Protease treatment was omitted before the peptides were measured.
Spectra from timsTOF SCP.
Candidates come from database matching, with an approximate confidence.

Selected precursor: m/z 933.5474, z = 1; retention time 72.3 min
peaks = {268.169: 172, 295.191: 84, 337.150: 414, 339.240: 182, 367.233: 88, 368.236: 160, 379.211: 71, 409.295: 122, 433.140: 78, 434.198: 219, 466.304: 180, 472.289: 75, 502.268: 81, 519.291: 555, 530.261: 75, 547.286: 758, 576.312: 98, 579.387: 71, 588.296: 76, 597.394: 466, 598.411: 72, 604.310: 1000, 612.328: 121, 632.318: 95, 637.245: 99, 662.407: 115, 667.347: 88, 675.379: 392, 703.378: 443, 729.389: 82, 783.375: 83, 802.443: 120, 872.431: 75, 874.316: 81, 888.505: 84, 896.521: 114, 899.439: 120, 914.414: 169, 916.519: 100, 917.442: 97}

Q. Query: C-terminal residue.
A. Leucine or isoleucine (L/I).

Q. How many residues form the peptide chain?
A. 9 residues.

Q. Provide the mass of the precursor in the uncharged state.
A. M = (m/z − 1.00728) × 1 = 932.540 Da.

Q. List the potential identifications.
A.
1. [Gln->pyro-Glu]-QPQPLGVVL [very strong, 99%]

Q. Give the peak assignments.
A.
268.169 → int(PLG)
337.150 → b3
367.233 → int(PLGV)
434.198 → b4
466.304 → int(PLGVV)
519.291 → a5
530.261 → b5-NH3
547.286 → b5
576.312 → a6
597.394 → y6
604.310 → b6
675.379 → a7
703.378 → b7
802.443 → b8
916.519 → parent-NH3

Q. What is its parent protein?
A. Aldehyde dehydrogenase family 3 member A2 (ALDH3A2, P51648), residues 98 to 106.